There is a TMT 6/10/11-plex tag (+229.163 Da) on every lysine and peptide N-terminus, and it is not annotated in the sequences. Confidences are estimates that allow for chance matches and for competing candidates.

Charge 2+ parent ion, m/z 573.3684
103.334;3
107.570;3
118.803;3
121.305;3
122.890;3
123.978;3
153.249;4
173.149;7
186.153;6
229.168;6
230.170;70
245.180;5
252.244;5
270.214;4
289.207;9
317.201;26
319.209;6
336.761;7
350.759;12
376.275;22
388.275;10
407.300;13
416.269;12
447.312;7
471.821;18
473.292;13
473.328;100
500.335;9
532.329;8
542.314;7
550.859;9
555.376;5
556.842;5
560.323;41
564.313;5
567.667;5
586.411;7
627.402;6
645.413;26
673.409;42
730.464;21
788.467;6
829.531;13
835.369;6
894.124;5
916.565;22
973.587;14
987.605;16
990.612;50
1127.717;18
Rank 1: SVGSLPK, firm, 99%
Calculated monoisotopic mass: 1144.7222 Da; Measured neutral mass: 1144.722 Da
Interpreted peaks: intact tag 230.170, a1 289.207, b1 317.201, y1 376.275, a2 388.275, b2 416.269, b3 473.292, y2 473.328, a4 532.329, b4-H2O 542.314, b4 560.323, y3 586.411, a5 645.413, b5 673.409, y5 730.464, y6 829.531

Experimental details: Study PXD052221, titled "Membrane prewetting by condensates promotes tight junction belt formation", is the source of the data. Sample: Canis lupus familiaris. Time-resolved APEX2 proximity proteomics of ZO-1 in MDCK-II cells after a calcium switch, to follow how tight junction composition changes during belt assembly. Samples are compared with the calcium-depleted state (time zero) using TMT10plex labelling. The sample: strain: MDCK-II. Proteins were digested with trypsin. Instrument used: Orbitrap Fusion Lumos.